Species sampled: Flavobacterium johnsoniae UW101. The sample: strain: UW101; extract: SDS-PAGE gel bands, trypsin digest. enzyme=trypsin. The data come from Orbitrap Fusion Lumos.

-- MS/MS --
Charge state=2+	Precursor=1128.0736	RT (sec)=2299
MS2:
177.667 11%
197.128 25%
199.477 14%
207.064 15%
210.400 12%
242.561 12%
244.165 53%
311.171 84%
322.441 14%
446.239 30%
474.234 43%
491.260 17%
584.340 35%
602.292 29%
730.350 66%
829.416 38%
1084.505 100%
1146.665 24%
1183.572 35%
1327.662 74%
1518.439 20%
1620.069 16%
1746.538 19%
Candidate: (+26)-VANYQQVVPSTWNASPKDPK
Confidence: 40%
Could also be: something else (prob. 60%)
Precursor neutral mass: 2254.133 Da
Fragment assignments:
311.171,b3+
1327.662,y12+
730.350,b6+
244.165,y2+
474.234,b4+
829.416,b7+
584.340,y5+
446.239,a4+
602.292,b5+
197.128,b2+